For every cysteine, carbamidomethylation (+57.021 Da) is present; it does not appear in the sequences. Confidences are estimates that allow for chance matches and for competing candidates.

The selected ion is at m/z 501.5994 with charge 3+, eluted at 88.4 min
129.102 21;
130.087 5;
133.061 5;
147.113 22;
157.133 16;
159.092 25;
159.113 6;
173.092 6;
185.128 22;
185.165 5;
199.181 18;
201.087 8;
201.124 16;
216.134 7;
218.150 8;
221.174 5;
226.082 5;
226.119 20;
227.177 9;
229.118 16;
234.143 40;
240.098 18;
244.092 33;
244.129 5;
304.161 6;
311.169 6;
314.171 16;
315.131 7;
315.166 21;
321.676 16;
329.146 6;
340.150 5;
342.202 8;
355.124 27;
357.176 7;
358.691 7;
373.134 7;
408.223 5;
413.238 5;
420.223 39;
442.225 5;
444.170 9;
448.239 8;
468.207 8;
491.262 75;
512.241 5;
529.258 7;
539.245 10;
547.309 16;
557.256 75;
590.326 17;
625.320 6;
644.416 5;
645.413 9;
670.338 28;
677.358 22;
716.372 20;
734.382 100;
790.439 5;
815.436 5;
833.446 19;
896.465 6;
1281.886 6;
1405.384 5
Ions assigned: y1 = 147.113; y2 = 234.143; y3 = 420.223; y4 = 491.262; y5 = 590.326; y6 = 677.358; y7 = 734.382; y8 = 833.446; b2 = 185.128; b3 = 314.171; b4 = 442.225; b5 = 557.256; b6 = 670.338; y1-H2O = 129.102; y1-NH3 = 130.087; y2-H2O = 216.134; y7-H2O = 716.372; y7-H2O 2+ = 358.691; y8-H2O = 815.436; y8-H2O 2+ = 408.223; b5-H2O = 539.245; a2 = 157.133; a5 = 529.258; int. AE-CO = 173.092; int. AE = 201.087; int. DI-CO = 201.124; int. VGS-H2O = 226.119; int. DI = 229.118; int. QD = 244.092; int. VGS = 244.129; int. GSVA = 315.166; int. AEQ = 329.146; int. EQD-H2O = 355.124; int. QDI = 357.176; int. EQD = 373.134; int. AEQD = 444.170; imm. W = 159.092
Shortlist:
#1 LAEQDIVGSVAWSK [almost certain, 99%]
Calculated mass: 1501.7777 Da | Precursor mass error: -0.9 ppm | Observed mass: 1501.776 Da

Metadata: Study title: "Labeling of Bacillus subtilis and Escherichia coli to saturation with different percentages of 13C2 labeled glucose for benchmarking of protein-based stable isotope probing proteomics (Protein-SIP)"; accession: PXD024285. Species listed for the study: Escherichia coli and Bacillus subtilis subsp. subtilis 6051-HGW. Experimental condition: strain: K12; material: cells; medium: M9 minimal medium with glucose; treatment: glucose-2-13C labeling; dose: 0% 13C2 glucose (natural abundance). The peptides come from proteins digested with trypsin. Setup: Q Exactive Plus, HCD.